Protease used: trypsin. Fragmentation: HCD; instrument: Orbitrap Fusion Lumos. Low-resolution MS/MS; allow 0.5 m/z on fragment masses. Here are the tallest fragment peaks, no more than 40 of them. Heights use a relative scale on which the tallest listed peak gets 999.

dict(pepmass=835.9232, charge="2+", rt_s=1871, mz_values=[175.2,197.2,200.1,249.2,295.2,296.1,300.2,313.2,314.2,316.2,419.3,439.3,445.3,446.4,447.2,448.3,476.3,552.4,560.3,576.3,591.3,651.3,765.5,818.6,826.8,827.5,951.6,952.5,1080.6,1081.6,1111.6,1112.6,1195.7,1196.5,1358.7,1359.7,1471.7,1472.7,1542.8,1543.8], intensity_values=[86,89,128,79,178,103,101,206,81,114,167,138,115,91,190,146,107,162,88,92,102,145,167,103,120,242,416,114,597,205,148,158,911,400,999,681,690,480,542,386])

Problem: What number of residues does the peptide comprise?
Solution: 14 residues in total.

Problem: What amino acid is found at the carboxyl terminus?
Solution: Arginine, i.e. R.

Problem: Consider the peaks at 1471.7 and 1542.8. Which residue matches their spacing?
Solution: Observed 71.1, residue mass 71.0, matched to alanine (A).

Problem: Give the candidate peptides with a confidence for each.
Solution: KALYDEDANVLTYR, very high

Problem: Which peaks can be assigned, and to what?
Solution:
1358.7	y11
1195.7	y10
1471.7	y12
1359.7	y11 13C
1080.6	y9
1542.8	y13
1472.7	y12 13C
951.6	y8
1196.5	y10 13C
1543.8	y13 13C
313.2	b3
1081.6	y9 13C
295.2	b3-H2O
765.5	y6
552.4	y4
651.3	y5
439.3	y3
200.1	b2
826.8	parent-H2O²⁺
952.5	y8 13C
476.3	b4
591.3	b5
560.3	b10²⁺
175.2	y1

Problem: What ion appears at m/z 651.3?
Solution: The signal at m/z 651.3 corresponds to y5, namely the last 5 residues (VLTYR), charge 1+.

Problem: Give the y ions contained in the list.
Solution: y1, y3, y4, y5, y6, y8, y9, y10, y11, y12 and y13.

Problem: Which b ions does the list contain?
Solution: b2, b3, b4, b5 and b10.